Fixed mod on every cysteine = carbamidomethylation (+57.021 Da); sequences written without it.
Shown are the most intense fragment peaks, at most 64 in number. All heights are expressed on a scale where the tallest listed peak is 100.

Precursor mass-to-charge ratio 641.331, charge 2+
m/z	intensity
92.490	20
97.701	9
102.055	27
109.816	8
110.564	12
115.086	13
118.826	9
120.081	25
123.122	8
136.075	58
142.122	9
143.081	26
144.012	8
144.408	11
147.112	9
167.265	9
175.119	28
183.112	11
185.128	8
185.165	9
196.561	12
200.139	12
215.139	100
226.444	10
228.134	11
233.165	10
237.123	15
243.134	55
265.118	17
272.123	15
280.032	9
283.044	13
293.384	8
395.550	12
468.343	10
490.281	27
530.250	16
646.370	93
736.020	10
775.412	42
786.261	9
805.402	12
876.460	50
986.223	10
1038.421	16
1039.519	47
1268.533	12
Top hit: LEYTEGVAMLR (secure, 99%)
Mods: none
Calculated mass: 1280.6435 Da
Intensity explained: 59%
Cleavages seen: 6 of 10
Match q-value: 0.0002
Protein match: Aspartate--tRNA ligase, cytoplasmic (DARS1, A0A671XKG4)
Species: Sparus aurata
Observed mass: 1280.647 Da
Fragment annotation:
92.490	20	none
97.701	9	none
102.055	27	immonium E
109.816	8	none
110.564	12	none
115.086	13	none
118.826	9	none
120.081	25	none
123.122	8	none
136.075	58	immonium Y
142.122	9	none
143.081	26	none
144.012	8	none
144.408	11	none
147.112	9	none
167.265	9	none
175.119	28	y1
183.112	11	none
185.128	8	none
185.165	9	none
196.561	12	none
200.139	12	none
215.139	100	a2
226.444	10	none
228.134	11	internal-GVA
233.165	10	none
237.123	15	internal-YT-CO
243.134	55	b2
265.118	17	internal-YT
272.123	15	none
280.032	9	none
283.044	13	none
293.384	8	none
395.550	12	none
468.343	10	none
490.281	27	y4
530.250	16	none
646.370	93	y6
736.020	10	none
775.412	42	y7
786.261	9	none
805.402	12	none
876.460	50	y8
986.223	10	none
1038.421	16	none
1039.519	47	y9
1268.533	12	none

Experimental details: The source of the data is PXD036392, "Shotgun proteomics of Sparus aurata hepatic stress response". Organism: Sparus aurata. Sample conditions: material: liver; trial: overcrowding; time: 54 days. Cleavage enzyme: trypsin. Analysis was carried out on Q Exactive.